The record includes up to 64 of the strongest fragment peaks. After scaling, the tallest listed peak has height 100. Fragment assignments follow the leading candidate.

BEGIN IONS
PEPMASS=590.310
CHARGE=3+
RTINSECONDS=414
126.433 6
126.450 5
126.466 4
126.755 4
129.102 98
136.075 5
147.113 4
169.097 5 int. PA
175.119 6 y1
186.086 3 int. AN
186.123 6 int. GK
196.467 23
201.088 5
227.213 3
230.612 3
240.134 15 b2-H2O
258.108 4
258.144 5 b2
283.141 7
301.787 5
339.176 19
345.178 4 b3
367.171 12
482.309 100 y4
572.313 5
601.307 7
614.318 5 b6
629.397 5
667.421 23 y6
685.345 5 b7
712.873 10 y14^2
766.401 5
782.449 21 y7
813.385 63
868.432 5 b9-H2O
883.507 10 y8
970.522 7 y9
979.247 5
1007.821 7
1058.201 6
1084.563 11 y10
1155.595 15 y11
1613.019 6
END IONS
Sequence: KESPATANSTDGKPPLR
Estimated probability: 99%
Modified residues: none
Formula: C74H125N23O27
Matched intensity: 45%
Cleavages seen: 10 of 16
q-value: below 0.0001
From protein: non-specific serine/threonine protein kinase (SMACR_03824, A0A8S8ZMP1)
Protein positions: 568-584
Protein's organism: Sordaria macrospora
Stretches of unproven order: K1-E2, P4-T6, G12-K13, P14-L16

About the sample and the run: The sample originates from Sordaria macrospora. Experimental condition: strain: R19027 (wild type); genotype: wild type; genome: PRJNA391581; material: mycelium; time: 7 days; medium: BMM liquid medium; method: trypsin digestion, pH 8. The digest was prepared with trypsin.